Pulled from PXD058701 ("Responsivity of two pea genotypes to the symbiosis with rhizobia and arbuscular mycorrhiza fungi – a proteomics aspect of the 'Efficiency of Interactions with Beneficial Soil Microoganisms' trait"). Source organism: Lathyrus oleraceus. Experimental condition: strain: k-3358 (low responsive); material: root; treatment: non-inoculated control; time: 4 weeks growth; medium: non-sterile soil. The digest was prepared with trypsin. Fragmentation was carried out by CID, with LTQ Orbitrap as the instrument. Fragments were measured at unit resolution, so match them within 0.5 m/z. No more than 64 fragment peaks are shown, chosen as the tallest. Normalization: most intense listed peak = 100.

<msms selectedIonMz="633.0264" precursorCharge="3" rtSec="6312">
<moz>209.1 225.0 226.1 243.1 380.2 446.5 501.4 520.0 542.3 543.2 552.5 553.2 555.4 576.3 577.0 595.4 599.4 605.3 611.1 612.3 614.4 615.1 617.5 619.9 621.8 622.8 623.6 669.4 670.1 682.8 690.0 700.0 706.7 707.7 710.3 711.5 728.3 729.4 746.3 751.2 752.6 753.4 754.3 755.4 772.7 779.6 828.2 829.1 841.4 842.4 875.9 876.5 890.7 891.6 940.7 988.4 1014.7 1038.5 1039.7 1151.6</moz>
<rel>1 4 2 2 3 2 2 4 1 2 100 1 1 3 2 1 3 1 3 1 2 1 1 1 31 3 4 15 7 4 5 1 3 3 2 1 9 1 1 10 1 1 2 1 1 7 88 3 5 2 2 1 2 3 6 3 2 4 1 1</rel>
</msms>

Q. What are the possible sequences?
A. QNPGYSVLFYNIILKK
Assignment confidence: 0.99
Close rivals: none

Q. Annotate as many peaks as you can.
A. [(501.4, "y4"), (891.6, "y7 +YNI"), (1038.5, "y8 +F"), (669.4, "y11²⁺ +SVL"), (751.2, "y12²⁺ +Y"), (779.6, "y13²⁺ +G"), (828.2, "y14²⁺ +P"), (552.5, "y14³⁺"), (225.0, "b2-H2O"), (543.2, "b5-NH3"), (841.4, "b8-H2O"), (988.4, "b9-H2O"), (690.0, "b12-H2O²⁺"), (728.3, "y6 or b7-H2O"), (842.4, "b8-H2O+i"), (1039.7, "y8+i")]

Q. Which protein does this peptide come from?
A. Leghemoglobin Lb120-29 (O48665, Pisum sativum), residues 20 to 35 (not unique: other genes encoding it, 1).

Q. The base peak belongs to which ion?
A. m/z 552.5 corresponds to y14³⁺, i.e. the last 14 residues (PGYSVLFYNIILKK), charge 3+.